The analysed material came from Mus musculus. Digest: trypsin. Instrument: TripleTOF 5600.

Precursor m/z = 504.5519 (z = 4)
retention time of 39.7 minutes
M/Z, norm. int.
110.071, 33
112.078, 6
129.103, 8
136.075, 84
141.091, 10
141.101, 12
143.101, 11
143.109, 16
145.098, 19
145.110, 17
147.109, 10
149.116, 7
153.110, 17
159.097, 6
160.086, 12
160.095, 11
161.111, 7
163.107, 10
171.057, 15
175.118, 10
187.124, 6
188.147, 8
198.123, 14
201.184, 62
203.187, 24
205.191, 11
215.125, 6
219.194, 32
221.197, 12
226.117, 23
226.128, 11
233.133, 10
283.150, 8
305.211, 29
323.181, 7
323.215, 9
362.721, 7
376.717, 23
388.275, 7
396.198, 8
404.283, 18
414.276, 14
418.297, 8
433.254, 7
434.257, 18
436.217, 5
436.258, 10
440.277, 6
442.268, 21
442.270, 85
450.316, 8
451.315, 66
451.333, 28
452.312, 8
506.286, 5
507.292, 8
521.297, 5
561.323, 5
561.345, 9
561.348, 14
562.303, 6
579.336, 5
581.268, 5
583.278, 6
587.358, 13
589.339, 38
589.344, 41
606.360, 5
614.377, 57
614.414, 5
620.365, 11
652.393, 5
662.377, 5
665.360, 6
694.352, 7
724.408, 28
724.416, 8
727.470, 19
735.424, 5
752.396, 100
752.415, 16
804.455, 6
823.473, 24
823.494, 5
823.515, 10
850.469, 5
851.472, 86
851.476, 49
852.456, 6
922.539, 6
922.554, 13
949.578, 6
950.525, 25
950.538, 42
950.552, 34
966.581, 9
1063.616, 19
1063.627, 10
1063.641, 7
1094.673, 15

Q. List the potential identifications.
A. (itraq8)-HFYVVIPQIYK(itraq8)
Est. probability: 99%

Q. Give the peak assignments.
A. 451.32 [y1], 614.38 [y2], 727.47 [y3], 442.27 [b1], 589.34 [b2], 752.40 [b3], 851.47 [b4], 950.54 [b5], 1063.63 [b6], 414.28 [a1], 561.35 [a2], 724.41 [a3], 823.47 [a4], 922.54 [a5], 110.07 [Imm-H], 136.08 [Imm-Y], 305.21 [cleaved tag]

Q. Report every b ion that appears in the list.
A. b1, b2, b3, b4, b5 and b6.

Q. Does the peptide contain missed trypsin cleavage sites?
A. None.

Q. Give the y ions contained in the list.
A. y1, y2 and y3.

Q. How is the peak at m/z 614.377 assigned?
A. At m/z 614.377 the ion is y2, which denotes the last 2 residues (YK), charge 1+.